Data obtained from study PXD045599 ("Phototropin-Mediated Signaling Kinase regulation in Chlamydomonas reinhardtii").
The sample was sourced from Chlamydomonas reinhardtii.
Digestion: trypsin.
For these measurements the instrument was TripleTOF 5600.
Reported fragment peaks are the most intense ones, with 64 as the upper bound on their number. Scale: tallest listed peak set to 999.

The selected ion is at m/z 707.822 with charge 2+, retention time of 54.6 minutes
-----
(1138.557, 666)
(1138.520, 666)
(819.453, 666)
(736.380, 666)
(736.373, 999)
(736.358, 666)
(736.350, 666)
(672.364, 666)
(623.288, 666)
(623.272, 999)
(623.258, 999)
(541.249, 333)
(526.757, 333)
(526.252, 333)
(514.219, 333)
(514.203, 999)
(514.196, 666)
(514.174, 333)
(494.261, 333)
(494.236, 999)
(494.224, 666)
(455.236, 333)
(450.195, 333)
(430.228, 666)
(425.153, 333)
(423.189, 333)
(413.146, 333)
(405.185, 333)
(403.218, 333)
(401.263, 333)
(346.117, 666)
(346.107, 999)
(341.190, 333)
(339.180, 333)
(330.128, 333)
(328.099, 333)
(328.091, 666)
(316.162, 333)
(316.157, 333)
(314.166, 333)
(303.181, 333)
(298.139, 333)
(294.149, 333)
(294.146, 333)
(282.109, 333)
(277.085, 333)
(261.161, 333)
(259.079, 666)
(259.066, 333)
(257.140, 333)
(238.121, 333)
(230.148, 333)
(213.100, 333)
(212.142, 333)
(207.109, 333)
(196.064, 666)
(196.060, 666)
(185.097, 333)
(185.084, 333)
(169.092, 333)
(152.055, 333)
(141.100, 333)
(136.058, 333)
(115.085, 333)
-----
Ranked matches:
1. EM(ox)SPAFIEAEM(ox)K (almost certain, 99%)
PTMs: oxidation on M2 and oxidation on M11; Elemental formula: C60H95N13O22S2; Monoisotopic mass: 1413.6156 Da; Explained intensity: 29%; Backbone bonds with an ion: 7 of 11; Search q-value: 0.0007; Source protein: NAD(P) transhydrogenase, mitochondrial (CHLRE_01g054500v5, A8JCP5); Residues: 299-310; Observed mass: 1413.629 Da
Labelled peaks:
-----
(1138.557, 666) y10
(1138.520, 666) n/a
(819.453, 666) n/a
(736.380, 666) n/a
(736.373, 999) n/a
(736.358, 666) y6
(736.350, 666) n/a
(672.364, 666) n/a
(623.288, 666) n/a
(623.272, 999) y5
(623.258, 999) n/a
(541.249, 333) n/a
(526.757, 333) y9²⁺+i
(526.252, 333) y9²⁺
(514.219, 333) n/a
(514.203, 999) n/a
(514.196, 666) b5-H2O
(514.174, 333) n/a
(494.261, 333) y9-CH4SO²⁺
(494.236, 999) n/a
(494.224, 666) y4
(455.236, 333) n/a
(450.195, 333) n/a
(430.228, 666) y4-CH4SO
(425.153, 333) n/a
(423.189, 333) y3
(413.146, 333) n/a
(405.185, 333) y3-H2O
(403.218, 333) n/a
(401.263, 333) n/a
(346.117, 666) n/a
(346.107, 999) b3-H2O
(341.190, 333) n/a
(339.180, 333) n/a
(330.128, 333) internal EAE
(328.099, 333) n/a
(328.091, 666) n/a
(316.162, 333) n/a
(316.157, 333) n/a
(314.166, 333) n/a
(303.181, 333) n/a
(298.139, 333) n/a
(294.149, 333) y2
(294.146, 333) n/a
(282.109, 333) n/a
(277.085, 333) b2
(261.161, 333) n/a
(259.079, 666) b2-H2O
(259.066, 333) n/a
(257.140, 333) n/a
(238.121, 333) n/a
(230.148, 333) y2-CH4SO
(213.100, 333) n/a
(212.142, 333) n/a
(207.109, 333) n/a
(196.064, 666) n/a
(196.060, 666) n/a
(185.097, 333) n/a
(185.084, 333) n/a
(169.092, 333) n/a
(152.055, 333) n/a
(141.100, 333) n/a
(136.058, 333) n/a
(115.085, 333) n/a
-----